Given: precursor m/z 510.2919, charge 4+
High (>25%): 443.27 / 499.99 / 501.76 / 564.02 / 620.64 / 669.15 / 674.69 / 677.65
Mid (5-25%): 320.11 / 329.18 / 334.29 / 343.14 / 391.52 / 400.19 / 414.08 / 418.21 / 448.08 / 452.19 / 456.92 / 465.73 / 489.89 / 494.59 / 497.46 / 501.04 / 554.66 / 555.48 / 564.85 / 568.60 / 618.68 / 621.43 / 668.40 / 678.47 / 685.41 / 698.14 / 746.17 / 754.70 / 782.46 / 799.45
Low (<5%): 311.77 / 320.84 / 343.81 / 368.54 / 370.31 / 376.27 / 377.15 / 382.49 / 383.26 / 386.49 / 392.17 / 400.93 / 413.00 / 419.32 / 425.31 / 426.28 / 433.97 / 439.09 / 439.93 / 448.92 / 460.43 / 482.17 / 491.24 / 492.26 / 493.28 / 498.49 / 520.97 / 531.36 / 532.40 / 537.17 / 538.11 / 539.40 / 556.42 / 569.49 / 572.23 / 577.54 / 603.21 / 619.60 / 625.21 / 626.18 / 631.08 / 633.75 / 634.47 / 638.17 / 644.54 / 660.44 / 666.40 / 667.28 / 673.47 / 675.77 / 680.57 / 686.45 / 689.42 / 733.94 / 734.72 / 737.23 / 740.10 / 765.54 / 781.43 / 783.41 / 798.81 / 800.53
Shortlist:
1. QKADELNLQILKLINER 0.99
Modified residues: none | Theoretical neutral mass: 2037.1582 Da | Error: -9.7 ppm | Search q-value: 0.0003 | Protein match: Protein AroA(G) (aroA, P39912) | Protein positions: 11-27 | Taxon: Bacillus subtilis | Precursor neutral mass: 2037.138 Da | Stretches of unproven order: Q1-D4, I10-L13, N15-R17
Fragment ions:
343.14	b6++
414.08	y10+++
418.21	y3
419.32	y3 isotope
443.27	b4
452.19	y11+++
456.92	b8++
489.89	y12+++
499.99	y8++
531.36	y4
564.02	y9++
620.64	y10++
668.40	b6-NH3 or y11-H2O++
677.65	y11++
685.41	b6
686.45	b6 isotope
754.70	b13++
799.45	b7
800.53	b7 isotope

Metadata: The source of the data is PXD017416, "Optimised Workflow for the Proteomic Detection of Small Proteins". Origin (species): Bacillus subtilis subsp. subtilis str. 168. The enzyme used for digestion was trypsin. Fragmentation was done with CID. Fragment tolerance: 0.5 m/z.